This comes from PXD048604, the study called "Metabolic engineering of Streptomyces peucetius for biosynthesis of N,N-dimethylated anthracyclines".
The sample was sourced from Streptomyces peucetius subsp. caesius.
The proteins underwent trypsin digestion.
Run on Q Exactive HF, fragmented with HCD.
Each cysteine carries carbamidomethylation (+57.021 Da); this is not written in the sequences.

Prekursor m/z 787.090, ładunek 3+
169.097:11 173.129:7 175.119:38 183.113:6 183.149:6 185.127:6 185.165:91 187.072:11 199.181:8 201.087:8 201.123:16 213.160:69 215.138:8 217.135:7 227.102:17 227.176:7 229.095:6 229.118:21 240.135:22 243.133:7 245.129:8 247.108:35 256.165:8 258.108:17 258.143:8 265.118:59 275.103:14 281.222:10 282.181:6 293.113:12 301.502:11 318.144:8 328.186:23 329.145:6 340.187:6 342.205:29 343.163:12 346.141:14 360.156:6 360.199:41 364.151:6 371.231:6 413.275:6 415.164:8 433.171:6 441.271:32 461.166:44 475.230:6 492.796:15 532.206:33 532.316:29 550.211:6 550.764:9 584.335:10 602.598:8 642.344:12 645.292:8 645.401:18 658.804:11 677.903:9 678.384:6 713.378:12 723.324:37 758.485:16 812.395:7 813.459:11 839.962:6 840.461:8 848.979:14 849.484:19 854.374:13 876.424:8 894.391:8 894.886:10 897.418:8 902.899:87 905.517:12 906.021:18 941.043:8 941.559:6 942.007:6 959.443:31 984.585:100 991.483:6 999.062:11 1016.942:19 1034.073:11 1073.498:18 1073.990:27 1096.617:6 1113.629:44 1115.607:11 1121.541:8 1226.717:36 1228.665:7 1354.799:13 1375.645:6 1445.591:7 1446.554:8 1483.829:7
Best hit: EYADALAAAEKLEPELLSAAKR
How sure: 0.99
Formula: C104H171N27O35
Monoisotopic mass: 2358.2431 Da
Cleavages seen: 16 of 21
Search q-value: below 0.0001
Precursor neutral mass: 2358.248 Da
Order not shown by the fragments: P14-E15, S18-K21
Peak assignments: 175.119 = y1+, 532.316 = y5+, 645.401 = y6+, 758.485 = y7+, 984.585 = y9+, 492.796 = y9++, 1113.629 = y10+, 1226.717 = y11+, 1354.799 = y12+, 677.903 = y12++, 1483.829 = y13+, 813.459 = y15++, 848.979 = y16++, 905.517 = y17++, 941.043 = y18++, 1034.073 = y20++, 1115.607 = y21++, 293.113 = b2+, 364.151 = b3+, 550.211 = b5+, 876.424 = b9+, 371.231 = y7-NH3++, 1096.617 = y10-NH3+, 839.962 = y16-H2O++, 840.461 = y16-NH3++, 275.103 = b2-H2O+, 346.141 = b3-H2O+, 461.166 = b4-H2O+, 532.206 = b5-H2O+, 645.292 = b6-H2O+, 265.118 = a2+, 256.165 = int(ALA), 258.108 = int(ADA), 340.187 = int(LEP), 343.163 = int(AAAE), 849.484 = y16++ isotope, 906.021 = y17++ isotope